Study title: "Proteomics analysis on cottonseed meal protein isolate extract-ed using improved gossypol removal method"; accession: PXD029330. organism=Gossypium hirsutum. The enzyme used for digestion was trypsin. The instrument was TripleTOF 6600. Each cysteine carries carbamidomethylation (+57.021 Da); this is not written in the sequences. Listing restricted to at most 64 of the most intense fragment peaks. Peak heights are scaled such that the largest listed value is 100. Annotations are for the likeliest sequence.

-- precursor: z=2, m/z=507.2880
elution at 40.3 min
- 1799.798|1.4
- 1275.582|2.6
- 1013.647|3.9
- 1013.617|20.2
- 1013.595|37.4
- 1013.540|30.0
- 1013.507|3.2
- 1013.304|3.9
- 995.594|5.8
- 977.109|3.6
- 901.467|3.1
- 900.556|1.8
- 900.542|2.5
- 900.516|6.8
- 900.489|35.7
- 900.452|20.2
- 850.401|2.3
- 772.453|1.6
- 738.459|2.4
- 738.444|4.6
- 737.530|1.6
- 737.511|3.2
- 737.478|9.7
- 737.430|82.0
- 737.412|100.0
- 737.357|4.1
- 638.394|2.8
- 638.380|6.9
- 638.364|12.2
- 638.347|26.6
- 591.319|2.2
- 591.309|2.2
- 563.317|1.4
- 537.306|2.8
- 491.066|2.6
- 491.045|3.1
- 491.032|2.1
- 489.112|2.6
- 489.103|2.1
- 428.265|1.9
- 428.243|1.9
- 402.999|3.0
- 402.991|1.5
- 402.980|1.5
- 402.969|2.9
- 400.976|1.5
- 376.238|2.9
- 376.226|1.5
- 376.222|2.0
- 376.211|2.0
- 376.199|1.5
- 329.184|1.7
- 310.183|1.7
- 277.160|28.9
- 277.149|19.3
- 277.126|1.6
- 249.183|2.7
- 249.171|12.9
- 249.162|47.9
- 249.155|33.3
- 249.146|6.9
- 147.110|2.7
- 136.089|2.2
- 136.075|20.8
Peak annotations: [(147.11, "y1"), (537.31, "y4"), (638.35, "y5"), (737.41, "y6"), (900.49, "y7"), (277.16, "b2"), (376.22, "b3"), (591.31, "b5"), (249.16, "a2"), (563.32, "a5"), (136.08, "immonium Y")]
Plausible peptides:
#1 LYVTNIYK: high, 99%
Modifications: none | Theoretical neutral mass: 1012.5593 Da | Error: +2.1 ppm | Backbone bonds with an ion: 6 of 7 | Measured neutral mass: 1012.561 Da